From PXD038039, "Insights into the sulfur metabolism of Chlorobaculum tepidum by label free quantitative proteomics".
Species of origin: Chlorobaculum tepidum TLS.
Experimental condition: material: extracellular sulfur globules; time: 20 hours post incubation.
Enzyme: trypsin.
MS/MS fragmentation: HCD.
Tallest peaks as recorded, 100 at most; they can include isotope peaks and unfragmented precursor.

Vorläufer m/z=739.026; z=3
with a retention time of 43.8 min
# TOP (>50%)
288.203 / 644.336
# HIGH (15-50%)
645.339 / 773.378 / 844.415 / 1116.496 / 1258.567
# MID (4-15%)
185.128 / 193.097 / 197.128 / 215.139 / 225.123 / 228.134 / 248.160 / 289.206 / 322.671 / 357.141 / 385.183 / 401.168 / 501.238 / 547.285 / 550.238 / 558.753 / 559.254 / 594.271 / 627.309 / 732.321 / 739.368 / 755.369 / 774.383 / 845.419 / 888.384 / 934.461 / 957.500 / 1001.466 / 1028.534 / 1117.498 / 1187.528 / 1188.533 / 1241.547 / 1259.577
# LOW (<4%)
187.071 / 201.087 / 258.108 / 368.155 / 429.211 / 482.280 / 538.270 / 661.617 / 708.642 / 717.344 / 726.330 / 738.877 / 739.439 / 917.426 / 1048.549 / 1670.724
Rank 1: VGNNPSFDGLDAALAEPGSDIR 0.99
Monoisotopic mass: 2214.0553 Da
Intensity explained: 79%
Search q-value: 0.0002
Organism: Chlorobaculum tepidum
Measured neutral mass: 2214.056 Da
Order not shown by the fragments: V1-N4, P5-G9, G18-D20, I21-R22
Annotation: internal AL (185.128); internal DA (187.071); internal AE (201.087); internal DAA (258.108); y2 (288.203); y2 isotope (289.206); y6++ (322.671); internal PGSD (357.141); b4-NH3 (368.155); b4 (385.183); internal DGLD (401.168); y5 (547.285); y6-NH3 (627.309); y6 (644.336); y6 isotope (645.339); y7-H2O (755.369); y7 (773.378); y7 isotope (774.383); y8 (844.415); y8 isotope (845.419); b9 (888.384); y9 (957.500); b10 (1001.466); y10 (1028.534); b11 (1116.496); b11 isotope (1117.498); b12 (1187.528); b12 isotope (1188.533); b13-NH3 (1241.547); b13 (1258.567); b13 isotope (1259.577)